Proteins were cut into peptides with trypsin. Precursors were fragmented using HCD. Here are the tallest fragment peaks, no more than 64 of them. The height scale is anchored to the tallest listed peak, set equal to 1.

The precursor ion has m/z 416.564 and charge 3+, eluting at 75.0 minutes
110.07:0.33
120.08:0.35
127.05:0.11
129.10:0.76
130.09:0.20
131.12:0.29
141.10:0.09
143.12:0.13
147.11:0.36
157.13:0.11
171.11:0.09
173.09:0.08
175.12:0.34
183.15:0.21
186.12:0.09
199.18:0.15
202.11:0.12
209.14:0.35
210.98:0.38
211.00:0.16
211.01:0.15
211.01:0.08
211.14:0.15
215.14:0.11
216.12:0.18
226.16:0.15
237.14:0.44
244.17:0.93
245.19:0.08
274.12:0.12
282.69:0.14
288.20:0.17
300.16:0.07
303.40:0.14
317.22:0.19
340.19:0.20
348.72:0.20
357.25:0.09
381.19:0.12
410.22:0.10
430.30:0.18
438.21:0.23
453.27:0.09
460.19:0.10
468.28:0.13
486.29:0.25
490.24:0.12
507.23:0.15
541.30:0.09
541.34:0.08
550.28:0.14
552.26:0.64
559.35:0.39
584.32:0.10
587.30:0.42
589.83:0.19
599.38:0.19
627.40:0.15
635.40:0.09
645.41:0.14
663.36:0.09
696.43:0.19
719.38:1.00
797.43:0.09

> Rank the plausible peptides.
HVSGGNPLEIPK 99%

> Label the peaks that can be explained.
110.07: imm(H)
129.10: y1-H2O
130.09: y1-NH3
147.11: y1
209.14: a2
226.16: y2-H2O
237.14: b2
244.17: y2
340.19: internal PLE
348.72: y6 2+
357.25: y3
381.19: b4
410.22: a5
438.21: b5
453.27: internal PLEI
468.28: y4-H2O
486.29: y4
552.26: b6
599.38: y5
696.43: y6
Likely co-fragmented peptide: LC[Carbamidomethyl]ELGIK (2+), giving b2 274.12, y3 317.22, y4 430.30, y5 559.35, y6 719.38